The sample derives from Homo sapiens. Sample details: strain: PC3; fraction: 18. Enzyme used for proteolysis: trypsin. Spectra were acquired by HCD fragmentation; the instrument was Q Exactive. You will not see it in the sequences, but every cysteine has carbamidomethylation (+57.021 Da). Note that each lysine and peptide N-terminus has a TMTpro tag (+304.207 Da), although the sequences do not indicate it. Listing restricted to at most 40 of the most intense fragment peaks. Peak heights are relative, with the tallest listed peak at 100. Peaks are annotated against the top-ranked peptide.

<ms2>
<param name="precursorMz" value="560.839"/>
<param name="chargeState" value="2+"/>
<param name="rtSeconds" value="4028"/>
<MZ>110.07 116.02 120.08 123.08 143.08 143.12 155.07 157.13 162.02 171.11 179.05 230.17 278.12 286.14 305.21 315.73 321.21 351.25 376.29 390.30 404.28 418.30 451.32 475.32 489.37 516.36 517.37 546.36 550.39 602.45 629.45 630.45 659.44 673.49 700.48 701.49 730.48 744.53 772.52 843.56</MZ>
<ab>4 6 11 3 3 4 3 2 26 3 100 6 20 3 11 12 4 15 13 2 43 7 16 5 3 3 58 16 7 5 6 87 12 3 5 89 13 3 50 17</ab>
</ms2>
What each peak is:
143.08: internal AA
143.12: internal AV-CO
171.11: internal AV
179.05: y1
278.12: y2
305.21: whole tag
376.29: a1
404.28: b1
489.37: a2
517.37: b2
602.45: a3
630.45: b3
673.49: a4
701.49: b4
744.53: a5
772.52: b5
843.56: b6
Possible sequences:
1. VLLAAAVC (99%)
Modified residues: only the fixed ones | Chemical formula: C44[13C]7H90N10[15N]2O13S | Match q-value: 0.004 | Protein: Coatomer subunit delta (ARCN1, P48444) | Cleavage: one end was not made by the enzyme | Residues whose order the peaks leave open: none